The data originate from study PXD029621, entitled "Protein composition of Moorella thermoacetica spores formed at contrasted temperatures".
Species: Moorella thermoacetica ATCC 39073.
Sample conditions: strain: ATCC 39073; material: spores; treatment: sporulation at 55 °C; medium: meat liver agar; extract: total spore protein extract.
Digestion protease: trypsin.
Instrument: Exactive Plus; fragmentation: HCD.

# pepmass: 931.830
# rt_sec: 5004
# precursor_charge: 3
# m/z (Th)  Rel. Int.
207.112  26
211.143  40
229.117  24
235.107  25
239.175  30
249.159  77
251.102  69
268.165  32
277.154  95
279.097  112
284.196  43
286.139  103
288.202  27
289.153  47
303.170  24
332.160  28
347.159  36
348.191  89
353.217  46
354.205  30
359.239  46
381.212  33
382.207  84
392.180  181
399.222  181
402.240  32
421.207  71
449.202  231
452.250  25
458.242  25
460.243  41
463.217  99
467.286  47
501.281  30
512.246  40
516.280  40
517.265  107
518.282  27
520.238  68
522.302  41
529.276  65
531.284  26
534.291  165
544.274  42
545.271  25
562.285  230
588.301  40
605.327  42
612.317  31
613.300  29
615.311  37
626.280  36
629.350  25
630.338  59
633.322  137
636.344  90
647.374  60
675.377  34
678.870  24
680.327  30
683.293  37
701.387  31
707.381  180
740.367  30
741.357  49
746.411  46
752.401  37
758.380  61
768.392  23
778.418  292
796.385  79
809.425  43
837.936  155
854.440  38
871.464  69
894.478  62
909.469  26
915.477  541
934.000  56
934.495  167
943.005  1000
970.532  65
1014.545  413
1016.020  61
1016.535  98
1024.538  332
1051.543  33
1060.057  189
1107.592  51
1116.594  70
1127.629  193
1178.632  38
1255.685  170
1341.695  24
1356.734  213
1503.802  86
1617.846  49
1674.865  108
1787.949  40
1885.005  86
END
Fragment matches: 288.20: y2+ | 359.24: y3+ | 522.30: y4+ | 636.34: y5+ | 707.38: y6+ | 778.42: y7+ | 915.48: y8+ | 458.24: y8++ | 1014.55: y9+ | 1127.63: y10+ | 1255.69: y11+ | 1356.73: y12+ | 678.87: y12++ | 1503.80: y13+ | 752.40: y13++ | 1617.85: y14+ | 809.43: y14++ | 1674.87: y15+ | 837.94: y15++ | 1787.95: y16+ | 894.48: y16++ | 1885.01: y17+ | 943.01: y17++ | 1024.54: y18++ | 1060.06: y19++ | 1116.59: y20++ | 284.20: b3+ | 399.22: b4+ | 562.29: b5+ | 746.41: b7+ | 909.47: b8+ | 934.00: y17-H2O++ | 934.50: y17-NH3++ | 1016.02: y18-NH3++ | 1051.54: y19-NH3++ | 1107.59: y20-H2O++ | 381.21: b4-H2O+ | 544.27: b5-H2O+ | 534.29: a5+ | 207.11: internal AY-CO | 211.14: internal PL | 229.12: internal ID | 235.11: internal AY | 249.16: internal YI-CO | 251.10: internal DY-CO | 268.17: internal PLG | 277.15: internal YI | 279.10: internal DY | 286.14: internal GID | 332.16: internal AYP | 348.19: internal YIA | 382.21: internal PLGN | 392.18: internal IDY | 449.20: internal GIDY | 463.22: internal DYIA | 529.28: internal PLGNF
Suggested sequence: LGIDYIAYPLGNFTQIVHAANYALR
Certainty: secure
Modified residues: none | Molecular formula: C131H197N33O35 | Calculated mass: 2792.4650 Da | Explained intensity: 78% | Bond coverage: 21 of 24 | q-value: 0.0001 | Neutral mass: 2792.468 Da